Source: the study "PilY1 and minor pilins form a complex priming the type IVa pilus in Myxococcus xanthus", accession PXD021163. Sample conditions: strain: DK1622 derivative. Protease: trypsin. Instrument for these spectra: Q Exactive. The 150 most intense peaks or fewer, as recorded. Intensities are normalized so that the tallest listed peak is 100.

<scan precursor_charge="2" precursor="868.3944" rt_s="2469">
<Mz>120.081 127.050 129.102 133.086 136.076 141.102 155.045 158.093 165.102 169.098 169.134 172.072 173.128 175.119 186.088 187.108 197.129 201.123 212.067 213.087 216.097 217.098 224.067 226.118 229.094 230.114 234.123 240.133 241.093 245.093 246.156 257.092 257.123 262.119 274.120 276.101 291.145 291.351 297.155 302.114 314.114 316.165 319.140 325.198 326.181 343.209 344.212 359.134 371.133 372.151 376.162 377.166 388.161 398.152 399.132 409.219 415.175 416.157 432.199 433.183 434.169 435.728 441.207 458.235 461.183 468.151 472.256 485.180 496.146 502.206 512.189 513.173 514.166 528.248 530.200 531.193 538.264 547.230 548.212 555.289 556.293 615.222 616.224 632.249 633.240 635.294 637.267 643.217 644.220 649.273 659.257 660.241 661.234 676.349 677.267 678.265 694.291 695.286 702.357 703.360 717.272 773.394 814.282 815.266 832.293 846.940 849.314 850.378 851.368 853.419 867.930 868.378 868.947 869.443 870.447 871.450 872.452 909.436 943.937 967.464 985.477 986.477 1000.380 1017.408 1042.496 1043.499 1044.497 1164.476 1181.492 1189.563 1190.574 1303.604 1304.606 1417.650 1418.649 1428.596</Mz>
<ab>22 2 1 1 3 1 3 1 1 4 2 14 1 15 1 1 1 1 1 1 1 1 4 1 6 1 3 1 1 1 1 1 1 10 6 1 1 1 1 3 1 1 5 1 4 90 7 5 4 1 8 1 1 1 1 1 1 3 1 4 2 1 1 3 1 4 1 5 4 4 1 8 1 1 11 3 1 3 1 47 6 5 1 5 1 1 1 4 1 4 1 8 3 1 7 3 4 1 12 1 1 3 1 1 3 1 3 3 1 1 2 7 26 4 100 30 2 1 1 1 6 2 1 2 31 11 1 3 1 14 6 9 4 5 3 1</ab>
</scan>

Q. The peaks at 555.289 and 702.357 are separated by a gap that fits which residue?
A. Peak-to-peak difference 147.068; matches phenylalanine (F), residue mass 147.068.

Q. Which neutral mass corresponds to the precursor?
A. The m/z less the proton mass (1.00728), all multiplied by 2, is 1734.774 Da.

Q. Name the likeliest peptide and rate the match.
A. {"GNFNNFGDPAFPDPAR": "very strong, 99%"}

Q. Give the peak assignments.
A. 175.119 is y1, 246.156 is y2, 343.209 is y3, 458.235 is y4, 555.289 is y5, 702.357 is y6, 773.394 is y7, 870.447 is y8, 435.728 is y8²⁺, 985.477 is y9, 1042.496 is y10, 1189.563 is y11, 1303.604 is y12, 1417.650 is y13, 172.072 is b2, 319.140 is b3, 433.183 is b4, 547.230 is b5, 694.291 is b6, 1181.492 is b11, 158.093 is y1-NH3, 325.198 is y3-H2O, 326.181 is y3-NH3, 441.207 is y4-NH3, 538.264 is y5-NH3, 853.419 is y8-NH3, 967.464 is y9-H2O, 155.045 is b2-NH3, 302.114 is b3-NH3, 415.175 is b4-H2O, 416.157 is b4-NH3, 530.200 is b5-NH3, 677.267 is b6-NH3, 849.314 is b8-NH3, 1017.408 is b10-NH3, 1164.476 is b11-NH3, 291.145 is a3, 141.102 is int PA-CO, 169.098 is int PA, 213.087 is int DP, 229.094 is int NN, 234.123 is int NF-CO, 262.119 is int NF, 316.165 is int PAF, 376.162 is int NFN, 434.169 is int NFGD, 528.248 is int PAFPD, 120.081 is imm F, 344.212 is y3+i, 377.166 is int NFN+i, 556.293 is y5+i, 678.265 is b6-NH3+i, 703.360 is y6+i, 871.450 is y8+i, 872.452 is y8+2i, 986.477 is y9+i, 1043.499 is y10+i, 1044.497 is y10+2i, 1190.574 is y11+i, 1304.606 is y12+i, 1418.649 is y13+i

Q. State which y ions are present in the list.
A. y1, y2, y3, y4, y5, y6, y7, y8, y9, y10, y11, y12 and y13.

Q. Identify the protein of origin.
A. Lipoprotein (MXAN_5450, Q1D180), residues 84 to 99.

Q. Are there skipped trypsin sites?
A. No site was missed.

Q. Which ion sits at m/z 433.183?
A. The signal at m/z 433.183 is annotated b4: the first 4 residues (GNFN), charge 1+.